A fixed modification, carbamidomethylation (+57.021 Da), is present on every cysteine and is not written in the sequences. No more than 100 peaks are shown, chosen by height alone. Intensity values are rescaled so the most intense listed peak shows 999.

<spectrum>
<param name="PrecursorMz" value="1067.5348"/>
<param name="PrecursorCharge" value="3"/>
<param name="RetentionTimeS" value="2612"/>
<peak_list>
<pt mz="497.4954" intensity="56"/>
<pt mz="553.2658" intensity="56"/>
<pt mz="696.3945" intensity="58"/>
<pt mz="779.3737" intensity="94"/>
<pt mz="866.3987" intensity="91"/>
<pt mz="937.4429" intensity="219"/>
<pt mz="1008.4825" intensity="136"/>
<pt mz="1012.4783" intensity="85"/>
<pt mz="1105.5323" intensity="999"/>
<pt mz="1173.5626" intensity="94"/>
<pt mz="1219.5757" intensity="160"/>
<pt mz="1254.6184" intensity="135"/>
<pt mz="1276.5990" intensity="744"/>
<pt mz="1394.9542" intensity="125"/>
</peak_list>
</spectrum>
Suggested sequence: LGNALVQDPQMSPFLEALGNPAASEQFAER (90%)
PTMs: none
Formula: C140H218N38O46S
Calculated monoisotopic mass: 3199.5608 Da
Share of listed intensity explained: 86%
Cleavages seen: 8 of 29
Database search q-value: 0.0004
Observed mass: 3199.583 Da
Order not fixed by the main ion series: L1-S12, P13-L18, E25-R30
Peak labels:
553.2658 y10²⁺
779.3737 y6
866.3987 y7
937.4429 y8
1008.4825 y9
1105.5323 y10
1219.5757 y11
1254.6184 b12
1276.5990 y12

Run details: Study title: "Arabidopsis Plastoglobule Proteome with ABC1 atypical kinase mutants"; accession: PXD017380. The material is from Arabidopsis thaliana. Enzyme: trypsin. Spectra were acquired on Q Exactive.